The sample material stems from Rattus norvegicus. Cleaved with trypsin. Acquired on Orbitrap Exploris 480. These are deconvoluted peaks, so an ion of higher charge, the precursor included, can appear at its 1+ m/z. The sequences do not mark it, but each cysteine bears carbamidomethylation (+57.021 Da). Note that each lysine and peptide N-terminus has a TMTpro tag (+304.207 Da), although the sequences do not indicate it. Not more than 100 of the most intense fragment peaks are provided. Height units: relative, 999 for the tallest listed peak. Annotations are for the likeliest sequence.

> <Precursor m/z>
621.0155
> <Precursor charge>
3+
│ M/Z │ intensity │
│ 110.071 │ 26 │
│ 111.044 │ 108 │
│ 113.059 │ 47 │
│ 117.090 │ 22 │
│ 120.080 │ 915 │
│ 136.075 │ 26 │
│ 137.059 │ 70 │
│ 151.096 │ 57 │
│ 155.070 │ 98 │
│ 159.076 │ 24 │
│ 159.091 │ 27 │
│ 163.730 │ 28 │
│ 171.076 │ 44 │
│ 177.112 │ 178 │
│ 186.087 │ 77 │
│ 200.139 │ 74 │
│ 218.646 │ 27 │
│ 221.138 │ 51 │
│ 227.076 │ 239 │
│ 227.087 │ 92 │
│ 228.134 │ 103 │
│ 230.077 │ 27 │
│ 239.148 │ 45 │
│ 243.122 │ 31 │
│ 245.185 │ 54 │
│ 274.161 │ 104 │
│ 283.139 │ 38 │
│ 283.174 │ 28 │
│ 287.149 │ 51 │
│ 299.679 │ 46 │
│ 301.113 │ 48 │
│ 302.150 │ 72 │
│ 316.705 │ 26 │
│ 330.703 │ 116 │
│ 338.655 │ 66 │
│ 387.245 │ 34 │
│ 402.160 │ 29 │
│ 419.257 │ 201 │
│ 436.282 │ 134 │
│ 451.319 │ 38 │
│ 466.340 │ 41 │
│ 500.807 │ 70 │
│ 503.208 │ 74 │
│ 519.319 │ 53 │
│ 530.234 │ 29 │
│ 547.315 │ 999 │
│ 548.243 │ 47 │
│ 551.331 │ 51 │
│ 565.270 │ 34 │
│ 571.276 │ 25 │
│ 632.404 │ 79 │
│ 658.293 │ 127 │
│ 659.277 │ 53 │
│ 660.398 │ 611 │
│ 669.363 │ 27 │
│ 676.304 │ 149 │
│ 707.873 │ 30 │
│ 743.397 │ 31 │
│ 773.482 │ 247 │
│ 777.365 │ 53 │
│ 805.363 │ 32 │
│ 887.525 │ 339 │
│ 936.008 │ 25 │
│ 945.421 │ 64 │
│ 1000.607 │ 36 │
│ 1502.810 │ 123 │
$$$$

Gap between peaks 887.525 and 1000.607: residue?
The spacing of 113.082 matches leucine or isoleucine (L/I), whose residue mass is 113.084.

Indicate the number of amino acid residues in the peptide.
14 residues long.

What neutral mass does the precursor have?
Applying (m/z − 1.00728) × 3 yields 1860.025 Da.

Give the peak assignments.
245.19: y2+, 419.26: b1+, 547.32: b2+, 660.40: b3+, 773.48: b4+, 887.53: b5+, 1000.61: b6+, 1502.81: b11+, 519.32: a2+, 632.40: a3+, 301.11: internal DNA, 402.16: internal TDNA

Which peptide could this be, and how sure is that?
NQILNLTTDNANIL 0.99

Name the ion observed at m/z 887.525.
m/z 887.525 represents b5+, namely the first 5 residues (NQILN), charge 1+.

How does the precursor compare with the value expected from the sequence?
m/z (calc) = 621.0165; error = -1.6 ppm.

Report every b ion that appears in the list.
b1, b2, b3, b4, b5, b6 and b11.